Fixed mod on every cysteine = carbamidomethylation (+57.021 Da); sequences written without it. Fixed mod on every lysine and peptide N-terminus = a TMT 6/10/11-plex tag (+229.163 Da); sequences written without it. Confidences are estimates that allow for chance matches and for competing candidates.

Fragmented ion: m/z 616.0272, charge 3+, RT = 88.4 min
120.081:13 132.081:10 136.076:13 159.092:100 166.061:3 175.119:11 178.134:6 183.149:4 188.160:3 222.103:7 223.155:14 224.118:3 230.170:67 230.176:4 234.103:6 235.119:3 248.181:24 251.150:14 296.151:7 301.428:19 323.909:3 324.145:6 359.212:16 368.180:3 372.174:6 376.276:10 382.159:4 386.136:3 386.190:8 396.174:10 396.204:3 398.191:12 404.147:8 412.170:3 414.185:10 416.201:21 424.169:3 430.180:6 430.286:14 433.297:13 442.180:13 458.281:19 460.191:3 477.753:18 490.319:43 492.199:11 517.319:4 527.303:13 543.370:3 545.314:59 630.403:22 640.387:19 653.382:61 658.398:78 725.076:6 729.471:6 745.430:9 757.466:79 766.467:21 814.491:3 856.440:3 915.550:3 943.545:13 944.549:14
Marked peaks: immonium Y = 136.076, immonium W = 159.092, HL-CO internal = 223.155, cleaved tag = 230.170, HL internal = 251.150, WH-CO internal = 296.151, WH internal = 324.145, b1 = 359.212, y1 = 376.276, a2 = 430.286, y2 = 433.297, b2 = 458.281, y3 = 490.319, a3 = 517.319, b3-H2O = 527.303, b3 = 545.314, a4 = 630.403, b4-H2O = 640.387, y4 = 653.382, b4 = 658.398, a5 = 729.471, b5 = 757.466, y5 = 766.467, a6 = 915.550, b6 = 943.545, b6 M+1 = 944.549
Plausible peptides:
1. EVSLVWHLYGGK, 99%
Mods: only the fixed ones
Formula: C82[13C]8H138N18[15N]2O21
Monoisotopic mass: 1845.0554 Da
Precursor error: +2.3 ppm
Intensity explained: 72%
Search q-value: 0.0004
Protein match: Autophagy-related protein 2 homolog B (Atg2b, Q80XK6)
Precursor neutral mass: 1845.060 Da
Order not shown by the fragments: none

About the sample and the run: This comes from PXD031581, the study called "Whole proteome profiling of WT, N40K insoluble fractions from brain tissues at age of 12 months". The specimen is from Mus musculus. Digestion was done with trypsin. Fragmentation was carried out by HCD, with Q Exactive HF as the instrument.